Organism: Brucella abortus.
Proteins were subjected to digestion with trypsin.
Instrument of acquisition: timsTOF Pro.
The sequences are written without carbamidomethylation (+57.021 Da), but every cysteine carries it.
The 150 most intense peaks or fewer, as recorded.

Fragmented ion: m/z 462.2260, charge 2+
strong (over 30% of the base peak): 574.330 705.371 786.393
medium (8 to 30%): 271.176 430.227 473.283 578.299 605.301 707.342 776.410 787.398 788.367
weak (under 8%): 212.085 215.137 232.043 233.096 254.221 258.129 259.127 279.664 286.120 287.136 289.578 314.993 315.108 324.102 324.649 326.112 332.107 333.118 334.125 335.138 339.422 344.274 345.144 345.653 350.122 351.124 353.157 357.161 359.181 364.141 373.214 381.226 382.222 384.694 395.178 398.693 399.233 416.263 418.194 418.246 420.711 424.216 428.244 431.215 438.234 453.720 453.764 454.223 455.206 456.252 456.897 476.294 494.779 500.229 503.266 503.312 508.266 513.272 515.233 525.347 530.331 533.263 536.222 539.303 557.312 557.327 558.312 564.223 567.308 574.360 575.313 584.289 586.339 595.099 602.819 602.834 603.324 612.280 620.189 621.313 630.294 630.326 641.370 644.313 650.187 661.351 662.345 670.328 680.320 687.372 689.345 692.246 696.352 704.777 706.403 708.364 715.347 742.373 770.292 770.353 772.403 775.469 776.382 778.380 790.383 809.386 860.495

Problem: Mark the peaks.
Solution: {"271.176": "y2-NH3", "286.120": "b3-CH4SO", "287.136": "TGQ internal", "332.107": "b3-H2O", "350.122": "b3", "399.233": "y3-NH3", "416.263": "y3", "430.227": "precursor-CH4SO++", "453.720": "precursor-NH3++", "456.252": "y4-NH3", "473.283": "y4", "557.312": "y5-NH3", "574.330": "y5", "687.372": "y6-H2O", "705.371": "y6", "776.410": "y7"}

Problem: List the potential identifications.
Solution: M[+15.9949]AMTGQIR
Estimated probability: 0.99

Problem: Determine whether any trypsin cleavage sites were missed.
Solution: Missed sites: 0.